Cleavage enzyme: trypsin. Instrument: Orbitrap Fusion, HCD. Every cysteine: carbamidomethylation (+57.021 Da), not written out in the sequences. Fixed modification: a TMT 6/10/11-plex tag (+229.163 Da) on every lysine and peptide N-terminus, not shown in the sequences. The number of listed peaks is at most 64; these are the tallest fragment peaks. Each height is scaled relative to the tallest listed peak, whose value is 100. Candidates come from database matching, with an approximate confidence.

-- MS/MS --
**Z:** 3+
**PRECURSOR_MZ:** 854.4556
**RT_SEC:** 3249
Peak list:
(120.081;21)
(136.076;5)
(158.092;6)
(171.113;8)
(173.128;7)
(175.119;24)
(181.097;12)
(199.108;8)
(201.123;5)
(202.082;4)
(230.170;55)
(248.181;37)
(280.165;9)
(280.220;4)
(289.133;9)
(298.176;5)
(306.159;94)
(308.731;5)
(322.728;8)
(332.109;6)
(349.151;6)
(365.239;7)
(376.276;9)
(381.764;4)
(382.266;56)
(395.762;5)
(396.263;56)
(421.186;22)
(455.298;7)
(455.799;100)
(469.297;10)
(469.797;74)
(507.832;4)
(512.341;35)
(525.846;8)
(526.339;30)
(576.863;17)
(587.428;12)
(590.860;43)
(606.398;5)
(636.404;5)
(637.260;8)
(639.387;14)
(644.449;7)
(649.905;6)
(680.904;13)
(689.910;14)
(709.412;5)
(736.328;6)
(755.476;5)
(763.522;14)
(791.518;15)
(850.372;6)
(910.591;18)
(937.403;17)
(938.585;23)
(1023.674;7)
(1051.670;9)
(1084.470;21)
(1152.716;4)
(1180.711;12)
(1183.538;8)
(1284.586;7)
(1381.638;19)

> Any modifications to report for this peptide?
Negative.

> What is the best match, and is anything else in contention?
KGFFIEPTVFSNVTDDMR
Estimated probability: 99%
Could also be: none

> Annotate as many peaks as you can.
175.119 (y1), 306.159 (y2), 421.186 (y3), 637.260 (y5), 736.328 (y6), 850.372 (y7), 937.403 (y8), 1084.470 (y9), 1183.538 (y10), 1284.586 (y11), 1381.638 (y12), 587.428 (b1), 644.449 (b2), 322.728 (b2²⁺), 791.518 (b3), 396.263 (b3²⁺), 938.585 (b4), 469.797 (b4²⁺), 1051.670 (b5), 526.339 (b5²⁺), 1180.711 (b6), 590.860 (b6²⁺), 639.387 (b7²⁺), 689.910 (b8²⁺), 158.092 (y1-NH3), 289.133 (y2-NH3), 680.904 (b8-H2O²⁺), 763.522 (a3), 910.591 (a4), 1023.674 (a5), 1152.716 (a6), 171.113 (int(PT-CO)), 173.128 (int(TV-CO)), 181.097 (int(PT-H2O)), 199.108 (int(PT)), 201.123 (int(TV)), 202.082 (int(SN)), 280.165 (int(PTV-H2O)), 298.176 (int(PTV)), 332.109 (int(TDD)), 349.151 (int(FSN)), 120.081 (imm. F), 230.170 (intact tag)

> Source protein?
Retinal dehydrogenase 2 (Aldh1a2, Q63639), residues 395 to 412.

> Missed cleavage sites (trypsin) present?
1 altogether: after K1.

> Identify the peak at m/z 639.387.
The ion b7²⁺ accounts for m/z 639.387: the first 7 residues (KGFFIEP), charge 2+.